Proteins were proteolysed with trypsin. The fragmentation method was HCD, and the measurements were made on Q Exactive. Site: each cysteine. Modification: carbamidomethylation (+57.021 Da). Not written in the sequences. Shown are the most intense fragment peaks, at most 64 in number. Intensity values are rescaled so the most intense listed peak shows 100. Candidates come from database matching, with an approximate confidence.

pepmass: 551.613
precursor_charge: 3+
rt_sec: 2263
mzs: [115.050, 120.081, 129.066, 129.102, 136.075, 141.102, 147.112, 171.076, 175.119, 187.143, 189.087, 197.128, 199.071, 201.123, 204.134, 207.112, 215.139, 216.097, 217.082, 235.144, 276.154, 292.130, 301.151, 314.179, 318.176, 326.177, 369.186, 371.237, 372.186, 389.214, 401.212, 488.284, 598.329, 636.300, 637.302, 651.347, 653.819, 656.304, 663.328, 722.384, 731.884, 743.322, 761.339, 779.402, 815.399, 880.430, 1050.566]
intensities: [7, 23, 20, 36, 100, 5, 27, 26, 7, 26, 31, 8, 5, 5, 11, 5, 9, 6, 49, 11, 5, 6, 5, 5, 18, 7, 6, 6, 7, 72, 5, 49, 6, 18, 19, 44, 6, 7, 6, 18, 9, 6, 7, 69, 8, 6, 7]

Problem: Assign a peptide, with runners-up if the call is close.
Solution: TDGSK(gg)TGIGAYVANGK (prob. 99%)

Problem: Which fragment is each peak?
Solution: internal GA (129.066), y1-H2O (129.102), imm(Y) (136.075), y1 (147.112), a2 (189.087), b2-H2O (199.071), y2 (204.134), b2 (217.082), internal GAY (292.130), y3-NH3 (301.151), y3 (318.176), y6 2+ (326.177), y4-NH3 (372.186), y4 (389.214), internal K(gg)TG (401.212), y5 (488.284), y6 (651.347), y7 (722.384), b7-H2O (743.322), b7 (761.339), y8 (779.402), y11 (1050.566)